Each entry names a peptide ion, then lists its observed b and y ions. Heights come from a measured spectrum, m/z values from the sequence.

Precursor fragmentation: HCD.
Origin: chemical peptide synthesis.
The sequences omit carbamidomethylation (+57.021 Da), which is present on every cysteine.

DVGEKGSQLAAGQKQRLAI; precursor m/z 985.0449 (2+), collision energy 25
784.965; 50 = y15++
877.997; 50 = y17++
883.979; 25 = b17++
919.498; 100 = b18++
927.531; 100 = y18++
1055.632; 25 = y10+

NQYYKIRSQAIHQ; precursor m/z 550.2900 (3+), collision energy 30
147.076; 51 = y1+
243.109; 39 = b2+
284.135; 25 = y2+
406.172; 12 = b3+
420.228; 8 = y7++
468.257; 4 = y4+
476.770; 20 = y8++
540.817; 16 = y9++
622.349; 41 = y10++
626.825; 6 = b10++
683.367; 14 = b11++
703.881; 100 = y11++
751.897; 24 = b12++
767.910; 8 = y12++
952.532; 4 = y8+
1365.727; 4 = b11+

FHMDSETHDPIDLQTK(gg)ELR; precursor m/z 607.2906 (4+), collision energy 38
175.119; 28 = y1+
285.135; 100 = b2+
288.203; 42 = y2+
330.195; 2 = y4++
380.719; 5 = y5++
416.175; 17 = b3+
417.246; 36 = y3+
531.202; 6 = b4+
550.709; 37 = b9++
599.235; 14 = b10++
618.234; 3 = b5+
655.777; 3 = b11++
659.383; 35 = y4+
713.291; 26 = b12++
747.277; 7 = b6+
760.431; 68 = y5+
769.833; 2 = b13++
848.324; 7 = b7+
888.490; 17 = y6+
1001.574; 6 = y7+
1100.410; 12 = b9+
1116.601; 11 = y8+
1229.685; 2 = y9+
1326.738; 3 = y10+